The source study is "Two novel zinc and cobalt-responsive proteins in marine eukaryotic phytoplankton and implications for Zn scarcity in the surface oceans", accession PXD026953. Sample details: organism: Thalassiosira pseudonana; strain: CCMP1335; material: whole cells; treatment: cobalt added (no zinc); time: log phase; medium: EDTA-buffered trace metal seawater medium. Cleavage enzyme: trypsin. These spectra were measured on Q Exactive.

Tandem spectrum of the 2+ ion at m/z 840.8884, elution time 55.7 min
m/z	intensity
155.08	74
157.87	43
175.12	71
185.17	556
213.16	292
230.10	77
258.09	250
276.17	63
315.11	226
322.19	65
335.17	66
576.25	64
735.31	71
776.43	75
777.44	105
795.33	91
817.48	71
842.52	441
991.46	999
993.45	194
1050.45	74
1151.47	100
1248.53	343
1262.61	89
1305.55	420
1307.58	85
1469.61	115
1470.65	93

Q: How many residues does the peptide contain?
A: Residue count: 14.

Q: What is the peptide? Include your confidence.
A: IVYGPC[+57.0215]PVC[+57.0215]ETETR
Match confidence: 99%
Not ruled out: none in contention

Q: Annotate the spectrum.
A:
155.08,internal GP
175.12,y1
185.17,a2
213.16,b2
230.10,internal PC[+57.0215]-CO
258.09,internal PC[+57.0215]
276.17,y2
315.11,internal GPC[+57.0215]
576.25,y9++
795.33,y6
991.46,y8
1151.47,y9
1248.53,y10
1305.55,y11

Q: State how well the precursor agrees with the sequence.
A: Computed m/z 840.8896, giving -1.5 ppm error.

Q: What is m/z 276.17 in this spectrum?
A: Peak at m/z 276.17, assigned y2: the last 2 residues (TR), charge 1+.

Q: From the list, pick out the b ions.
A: b2.